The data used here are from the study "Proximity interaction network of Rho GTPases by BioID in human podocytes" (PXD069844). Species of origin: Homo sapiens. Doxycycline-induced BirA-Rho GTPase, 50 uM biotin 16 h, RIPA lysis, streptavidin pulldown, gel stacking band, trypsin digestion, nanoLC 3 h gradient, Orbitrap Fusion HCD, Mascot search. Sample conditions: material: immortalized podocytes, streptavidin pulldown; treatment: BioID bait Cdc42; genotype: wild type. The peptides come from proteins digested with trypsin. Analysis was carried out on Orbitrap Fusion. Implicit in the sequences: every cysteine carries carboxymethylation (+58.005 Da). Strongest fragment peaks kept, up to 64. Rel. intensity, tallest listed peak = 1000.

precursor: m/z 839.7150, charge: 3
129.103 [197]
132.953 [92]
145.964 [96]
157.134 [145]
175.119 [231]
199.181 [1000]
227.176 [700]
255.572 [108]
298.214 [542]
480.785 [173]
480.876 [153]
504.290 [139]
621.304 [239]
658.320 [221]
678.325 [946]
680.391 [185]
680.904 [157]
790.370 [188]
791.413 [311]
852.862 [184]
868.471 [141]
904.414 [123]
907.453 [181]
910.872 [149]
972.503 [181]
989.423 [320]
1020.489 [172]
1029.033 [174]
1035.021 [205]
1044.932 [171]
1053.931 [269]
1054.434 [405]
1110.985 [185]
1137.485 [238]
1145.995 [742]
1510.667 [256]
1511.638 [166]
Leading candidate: ILALESADGHGGCSAGNDIGPYGER
Conf.: 0.90
Molecular formula: C104H161N31O40S; Precursor mass error: -0.2 ppm; Cleavages seen: 10 of 24; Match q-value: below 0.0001; Protein: SH3KBP1-binding protein 1 (SHKBP1, Q8TBC3); Position in protein: 479-503; Organism: Homo sapiens; Precursor neutral mass: 2516.123 Da
Assigned peaks: 175.119 is y1+ | 199.181 is a2+ | 227.176 is b2+ | 298.214 is b3+ | 621.304 is y5+ | 678.325 is y6+ | 791.413 is y7+ | 852.862 is y17++ | 989.423 is y20++ | 1020.489 is y9+ | 1044.932 is y21-H2O++ | 1053.931 is y21++ | 1054.434 is y21++ M+1 | 1137.485 is y23-NH3++ | 1145.995 is y23++